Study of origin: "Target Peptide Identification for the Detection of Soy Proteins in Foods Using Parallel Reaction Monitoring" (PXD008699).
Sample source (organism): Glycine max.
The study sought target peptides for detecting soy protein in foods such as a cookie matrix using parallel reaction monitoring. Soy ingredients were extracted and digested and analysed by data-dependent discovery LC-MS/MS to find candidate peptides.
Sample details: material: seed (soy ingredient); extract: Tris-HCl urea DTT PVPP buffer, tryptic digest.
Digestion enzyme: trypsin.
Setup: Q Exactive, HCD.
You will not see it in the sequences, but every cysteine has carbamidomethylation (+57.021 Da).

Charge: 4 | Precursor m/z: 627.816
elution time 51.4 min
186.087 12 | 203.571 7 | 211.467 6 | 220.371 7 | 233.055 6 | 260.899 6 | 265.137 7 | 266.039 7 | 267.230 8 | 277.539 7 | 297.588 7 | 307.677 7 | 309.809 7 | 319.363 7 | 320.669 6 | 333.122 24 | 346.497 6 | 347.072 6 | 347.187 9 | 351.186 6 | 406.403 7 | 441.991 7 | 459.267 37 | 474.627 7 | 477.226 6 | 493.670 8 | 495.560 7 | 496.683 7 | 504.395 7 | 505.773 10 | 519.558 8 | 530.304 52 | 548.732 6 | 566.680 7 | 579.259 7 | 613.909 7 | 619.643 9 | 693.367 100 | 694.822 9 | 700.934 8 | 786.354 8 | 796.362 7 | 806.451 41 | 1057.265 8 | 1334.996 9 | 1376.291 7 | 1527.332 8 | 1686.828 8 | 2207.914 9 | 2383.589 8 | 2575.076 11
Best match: NAM(ox)FVPHYNLNANSIIYALNGR (90%)
Modified residues: oxidation on M3
Monoisotopic mass: 2507.2380 Da
Intensity explained: 50%
Order not fixed by the main ion series: N1-A2, F4-V5, P6-A12, N13-I15, L19-R22
Ion assignments:
* 186.087 = b2
* 333.122 = b3
* 347.187 = y6^2+
* 459.267 = y4
* 530.304 = y5
* 579.259 = b5
* 693.367 = y6
* 694.822 = b12^2+
* 786.354 = b14-H2O^2+
* 806.451 = y7